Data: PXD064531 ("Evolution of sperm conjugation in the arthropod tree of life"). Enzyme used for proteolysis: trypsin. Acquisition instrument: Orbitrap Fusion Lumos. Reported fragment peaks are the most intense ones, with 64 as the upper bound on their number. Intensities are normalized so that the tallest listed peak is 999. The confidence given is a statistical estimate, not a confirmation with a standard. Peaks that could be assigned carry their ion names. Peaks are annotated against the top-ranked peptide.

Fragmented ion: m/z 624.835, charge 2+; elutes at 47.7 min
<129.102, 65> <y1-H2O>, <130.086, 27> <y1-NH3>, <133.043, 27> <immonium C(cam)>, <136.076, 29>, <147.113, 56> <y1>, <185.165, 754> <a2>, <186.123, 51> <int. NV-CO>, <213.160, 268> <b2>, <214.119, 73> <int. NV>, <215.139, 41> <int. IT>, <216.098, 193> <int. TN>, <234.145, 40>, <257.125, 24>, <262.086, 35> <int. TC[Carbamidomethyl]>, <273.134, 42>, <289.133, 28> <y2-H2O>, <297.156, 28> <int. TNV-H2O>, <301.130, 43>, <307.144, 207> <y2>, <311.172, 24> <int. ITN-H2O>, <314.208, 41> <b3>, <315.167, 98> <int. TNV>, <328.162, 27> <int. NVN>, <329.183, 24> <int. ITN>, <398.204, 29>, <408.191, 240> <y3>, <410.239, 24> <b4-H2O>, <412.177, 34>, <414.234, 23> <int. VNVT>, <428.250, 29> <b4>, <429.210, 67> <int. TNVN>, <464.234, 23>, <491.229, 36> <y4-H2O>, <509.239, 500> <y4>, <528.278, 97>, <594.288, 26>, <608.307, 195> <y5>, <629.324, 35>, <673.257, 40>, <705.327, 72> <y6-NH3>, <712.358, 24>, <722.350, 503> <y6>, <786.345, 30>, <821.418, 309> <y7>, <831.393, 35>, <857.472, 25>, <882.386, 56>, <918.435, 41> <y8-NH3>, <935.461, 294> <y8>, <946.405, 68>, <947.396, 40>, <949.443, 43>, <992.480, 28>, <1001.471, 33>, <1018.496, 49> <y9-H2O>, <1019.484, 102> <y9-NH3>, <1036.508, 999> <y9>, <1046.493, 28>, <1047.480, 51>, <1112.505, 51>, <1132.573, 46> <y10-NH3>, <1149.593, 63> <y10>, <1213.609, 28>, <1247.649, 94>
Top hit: VITNVNVTTC[Carbamidomethyl]K (prob. 99%)
Calculated monoisotopic mass: 1247.6544 Da | Share of listed intensity explained: 84% | Bond coverage: 10 of 10 | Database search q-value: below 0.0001 | Protein match: Alpha-carbonic anhydrase domain-containing protein (g.42336, A0A1B6GVU7) | Position in protein: 380-390 | Measured neutral mass: 1247.655 Da | Stretches of unproven order: none
Further peaks fit a co-eluting peptide: HYEDQLTESK/2 at m/z 625.29, with y2 234.15, b2 301.13, y4 464.23, b5 673.26, b6 786.35, y8 949.44, y9 1112.51